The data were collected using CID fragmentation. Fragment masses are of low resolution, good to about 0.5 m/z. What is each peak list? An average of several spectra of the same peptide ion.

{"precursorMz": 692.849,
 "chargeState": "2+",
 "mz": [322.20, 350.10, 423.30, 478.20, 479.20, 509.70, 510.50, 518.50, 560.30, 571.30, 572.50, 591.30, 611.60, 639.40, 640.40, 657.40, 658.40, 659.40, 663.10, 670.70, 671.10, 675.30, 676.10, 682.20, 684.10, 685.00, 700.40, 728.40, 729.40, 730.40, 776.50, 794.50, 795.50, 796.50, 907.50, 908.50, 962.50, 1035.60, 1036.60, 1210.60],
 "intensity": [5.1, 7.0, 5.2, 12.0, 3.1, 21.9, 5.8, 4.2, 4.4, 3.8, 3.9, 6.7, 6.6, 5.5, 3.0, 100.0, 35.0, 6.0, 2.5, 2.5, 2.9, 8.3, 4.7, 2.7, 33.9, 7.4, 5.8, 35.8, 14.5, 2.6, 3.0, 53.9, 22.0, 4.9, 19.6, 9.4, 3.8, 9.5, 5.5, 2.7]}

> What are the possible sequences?
YWQIHPHTFR
Estimated probability: 99%

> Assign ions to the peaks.
  350.10 b2
  423.30 y3
  478.20 b3
  479.20 b3 iso1
  518.50 y8^2+
  560.30 y4
  591.30 b4
  639.40 y5-H2O
  657.40 y5
  658.40 y5 iso1
  684.10 precursor-H2O^2+
  700.40 a5
  728.40 b5
  729.40 b5 iso1
  776.50 y6-H2O
  794.50 y6
  795.50 y6 iso1
  907.50 y7
  908.50 y7 iso1
  962.50 b7
  1035.60 y8
  1036.60 y8 iso1
  1210.60 b9